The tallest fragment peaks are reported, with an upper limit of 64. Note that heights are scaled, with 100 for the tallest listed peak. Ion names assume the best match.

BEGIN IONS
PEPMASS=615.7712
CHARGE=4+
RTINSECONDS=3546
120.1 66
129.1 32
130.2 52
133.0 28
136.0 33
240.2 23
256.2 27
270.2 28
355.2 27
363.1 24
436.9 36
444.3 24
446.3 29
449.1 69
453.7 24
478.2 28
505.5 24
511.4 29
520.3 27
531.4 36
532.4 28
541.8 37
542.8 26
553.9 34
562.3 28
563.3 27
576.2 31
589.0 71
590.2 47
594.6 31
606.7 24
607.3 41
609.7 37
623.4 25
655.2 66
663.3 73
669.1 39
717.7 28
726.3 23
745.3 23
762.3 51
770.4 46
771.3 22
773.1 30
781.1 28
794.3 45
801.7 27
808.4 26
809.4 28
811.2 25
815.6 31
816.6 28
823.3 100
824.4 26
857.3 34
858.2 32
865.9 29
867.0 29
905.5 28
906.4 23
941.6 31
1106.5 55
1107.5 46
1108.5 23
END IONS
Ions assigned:
| m/z | ion |
|---|---|
| 449.1 | y(3) +NC(cam)R |
| 562.3 | y(4) +L |
| 663.3 | y(5) +T |
| 823.3 | y(6) +C(cam) |
| 505.5 | y(7) 2+ +W |
| 1106.5 | y(8) +P |
| 553.9 | y(8) 2+ |
| 726.3 | b(12) 2+ |
| 520.3 | b(9)-H2O 2+ |
| 824.4 | y(6) M+1 |
| 1107.5 | y(8) M+1 |
Interpretation: QQTEARDDLHC(cam)PWC(cam)TLNC(cam)R [good]
Modifications: carbamidomethylation on C11, carbamidomethylation on C14 and carbamidomethylation on C18; Molecular formula: C99H154N34O34S3; Precursor error: +1.1 ppm; Matched intensity: 22%; Cleavages seen: 6 of 18; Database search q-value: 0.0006; Protein match: Polycomb protein SUZ12 (SUZ12, Q15022); Location: 440-458

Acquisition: Biological source: Homo sapiens. Proteins were proteolysed with trypsin. Peptides were fragmented with HCD and the spectra were recorded on Orbitrap Eclipse. Fragments were measured at unit resolution, so match them within 0.5 m/z.